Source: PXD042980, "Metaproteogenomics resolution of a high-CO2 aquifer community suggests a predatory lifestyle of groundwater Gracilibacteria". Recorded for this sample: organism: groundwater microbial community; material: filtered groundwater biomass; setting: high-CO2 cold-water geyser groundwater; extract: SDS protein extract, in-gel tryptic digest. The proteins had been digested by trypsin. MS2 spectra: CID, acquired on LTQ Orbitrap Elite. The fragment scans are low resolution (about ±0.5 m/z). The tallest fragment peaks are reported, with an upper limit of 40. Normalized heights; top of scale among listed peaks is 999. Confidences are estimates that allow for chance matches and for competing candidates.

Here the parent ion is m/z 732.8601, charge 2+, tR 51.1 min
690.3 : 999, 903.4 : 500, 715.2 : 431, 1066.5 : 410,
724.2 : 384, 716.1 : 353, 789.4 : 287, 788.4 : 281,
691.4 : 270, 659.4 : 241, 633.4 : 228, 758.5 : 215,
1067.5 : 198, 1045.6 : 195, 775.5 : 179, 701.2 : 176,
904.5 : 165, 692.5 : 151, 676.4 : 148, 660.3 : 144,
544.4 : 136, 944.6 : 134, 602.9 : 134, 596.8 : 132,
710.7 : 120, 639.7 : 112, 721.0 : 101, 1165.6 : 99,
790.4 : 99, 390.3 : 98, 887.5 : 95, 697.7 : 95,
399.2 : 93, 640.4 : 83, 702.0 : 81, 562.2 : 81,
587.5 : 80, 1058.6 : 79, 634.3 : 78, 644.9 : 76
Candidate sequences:
1. LGEVYNVGGWNEK: almost certain, 99%
Modifications: none; Bonds covered: 7 of 12; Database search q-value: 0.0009
Explained peaks: 390.3 -> y3, 633.4 -> y5, 690.3 -> y6, 789.4 -> y7, 903.4 -> y8, 1066.5 -> y9, 1165.6 -> y10, 399.2 -> b4, 562.2 -> b5, 775.5 -> b7, 544.4 -> b5-H2O, 659.4 -> b6-NH3, 758.5 -> b7-NH3, 1058.6 -> b10-NH3, 676.4 -> b6 or y12 2+, 724.2 -> precursor-H2O 2+, 634.3 -> y5 13C, 691.4 -> y6 13C, 790.4 -> y7 13C, 904.5 -> y8 13C, 1067.5 -> y9 13C